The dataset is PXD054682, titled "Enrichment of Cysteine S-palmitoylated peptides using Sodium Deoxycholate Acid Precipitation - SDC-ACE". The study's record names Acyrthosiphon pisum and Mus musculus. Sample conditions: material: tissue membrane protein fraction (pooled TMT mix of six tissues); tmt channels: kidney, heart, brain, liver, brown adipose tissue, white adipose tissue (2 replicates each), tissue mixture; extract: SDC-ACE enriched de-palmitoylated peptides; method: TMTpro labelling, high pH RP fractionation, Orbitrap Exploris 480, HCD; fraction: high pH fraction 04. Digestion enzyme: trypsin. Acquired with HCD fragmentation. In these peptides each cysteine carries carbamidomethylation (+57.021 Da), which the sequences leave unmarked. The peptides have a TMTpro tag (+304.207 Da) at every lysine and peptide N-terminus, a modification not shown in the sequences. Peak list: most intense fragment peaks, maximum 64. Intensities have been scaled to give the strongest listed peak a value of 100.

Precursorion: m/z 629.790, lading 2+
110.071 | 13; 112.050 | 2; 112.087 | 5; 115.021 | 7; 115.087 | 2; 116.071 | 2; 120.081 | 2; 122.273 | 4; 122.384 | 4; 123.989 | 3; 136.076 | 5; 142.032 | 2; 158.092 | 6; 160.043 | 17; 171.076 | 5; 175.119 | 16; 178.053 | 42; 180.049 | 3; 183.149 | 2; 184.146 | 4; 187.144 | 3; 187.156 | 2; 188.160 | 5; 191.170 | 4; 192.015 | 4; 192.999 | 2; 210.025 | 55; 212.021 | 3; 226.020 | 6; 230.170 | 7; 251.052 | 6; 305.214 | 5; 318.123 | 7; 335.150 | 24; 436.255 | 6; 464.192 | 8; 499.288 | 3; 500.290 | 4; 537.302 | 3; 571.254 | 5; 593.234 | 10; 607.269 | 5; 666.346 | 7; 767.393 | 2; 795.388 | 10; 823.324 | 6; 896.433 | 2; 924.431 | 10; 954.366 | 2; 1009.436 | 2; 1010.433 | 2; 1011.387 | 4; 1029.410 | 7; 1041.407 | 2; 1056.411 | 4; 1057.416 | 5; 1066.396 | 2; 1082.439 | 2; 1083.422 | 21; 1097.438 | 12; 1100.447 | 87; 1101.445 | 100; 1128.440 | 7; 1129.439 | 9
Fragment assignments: y1 175.119; y2 335.150; y3 464.192; y4 593.234; y6 823.324; b1 436.255; b2 537.302; b3 666.346; b4 795.388; b5 924.431; y1-NH3 158.092; y2-NH3 318.123; a4 767.393; a5 896.433; imm R-NH3 112.087; tag ion 305.214
First choice: MTEEECR (0.99)
Formula: C43[13C]7H84N12[15N]2O19S2; Bond coverage: 6 of 6; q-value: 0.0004; Organism: Mus musculus; Neutral mass: 1257.565 Da